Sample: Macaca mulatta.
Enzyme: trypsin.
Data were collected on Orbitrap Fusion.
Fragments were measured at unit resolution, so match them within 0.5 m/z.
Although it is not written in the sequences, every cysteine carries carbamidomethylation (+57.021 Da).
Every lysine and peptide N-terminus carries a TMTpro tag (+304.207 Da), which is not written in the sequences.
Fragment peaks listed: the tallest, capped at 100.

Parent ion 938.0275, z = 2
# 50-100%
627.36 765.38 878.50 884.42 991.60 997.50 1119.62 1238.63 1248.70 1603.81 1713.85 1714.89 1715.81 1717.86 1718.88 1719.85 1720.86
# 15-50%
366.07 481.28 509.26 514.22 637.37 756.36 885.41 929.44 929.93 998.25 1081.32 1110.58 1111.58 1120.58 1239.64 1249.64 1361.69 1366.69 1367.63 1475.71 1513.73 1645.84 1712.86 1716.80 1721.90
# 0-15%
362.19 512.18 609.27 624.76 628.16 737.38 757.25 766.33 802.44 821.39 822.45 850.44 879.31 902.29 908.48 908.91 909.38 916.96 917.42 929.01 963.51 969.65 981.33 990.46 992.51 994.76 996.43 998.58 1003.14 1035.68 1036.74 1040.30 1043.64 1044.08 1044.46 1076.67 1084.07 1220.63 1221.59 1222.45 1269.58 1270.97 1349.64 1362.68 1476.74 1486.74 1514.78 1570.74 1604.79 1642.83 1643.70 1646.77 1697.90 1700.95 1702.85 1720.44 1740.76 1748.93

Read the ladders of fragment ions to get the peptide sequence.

The precursor is at m/z 938.0275, its charge is 2+, and its neutral mass is 1874.040 Da.

y ladder, read from the C-terminal end, beginning with water plus a proton (19.018):
y? 514.22: +495.20 = a gap of unknown composition
y? 627.36: +113.14 = L/I
y? 756.36: +129.00 = E
y? 884.42: +128.06 = Q
y? 997.50: +113.08 = L/I
y? 1110.58: +113.08 = L/I
y? 1238.63: +128.05 = Q
y? 1366.69: +128.06 = Q
y? 1513.73: +147.04 = F
Delta (MH+ - last y): 361.32 = G with the terminal +304.21

Starting from a proton (1.007), the b series reads from the N-terminus:
b1 362.19: +361.18 = G with the terminal +304.21
b2 509.26: +147.07 = F
b3 637.37: +128.11 = Q
b4 765.38: +128.01 = Q
b5 878.50: +113.12 = L/I
b6 991.60: +113.10 = L/I
b7 1119.62: +128.02 = Q
b8 1248.70: +129.08 = E
b9 1361.69: +112.99 = L/I
b10 1475.71: +114.02 = N
b11 1603.81: +128.10 = Q
b12 1700.95: +97.14 = P
Step from the final b ion to the whole peptide (MH+ - H2O): 156.09 = R

Record: peptide GFQQLLQELNQPR, matched; mass 1874.033 Da, calculated. These steps cannot tell L from I.

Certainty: 99%
Explained peaks: 362.19: b(1), 481.28: a(2), 509.26: b(2), 514.22: y(4), 609.27: y(5)-H2O or a(3), 627.36: y(5), 637.37: b(3), 737.38: a(4), 756.36: y(6), 757.25: y(6) iso1, 765.38: b(4), 766.33: b(4) iso1, 850.44: a(5), 878.50: b(5), 879.31: b(5) iso1, 884.42: y(7), 885.41: y(7) iso1, 929.44: parent-H2O 2+, 963.51: a(6), 991.60: b(6), 992.51: b(6) iso1, 997.50: y(8), 1110.58: y(9), 1111.58: y(9) iso1, 1119.62: b(7), 1120.58: b(7) iso1, 1220.63: y(10)-H2O or a(8), 1238.63: y(10), 1239.64: y(10) iso1, 1248.70: b(8), 1249.64: b(8) iso1, 1349.64: y(11)-NH3, 1361.69: b(9), 1362.68: b(9) iso1, 1366.69: y(11), 1367.63: y(11) iso1, 1475.71: b(10), 1476.74: b(10) iso1, 1513.73: y(12), 1514.78: y(12) iso1, 1603.81: b(11), 1604.79: b(11) iso1, 1700.95: b(12)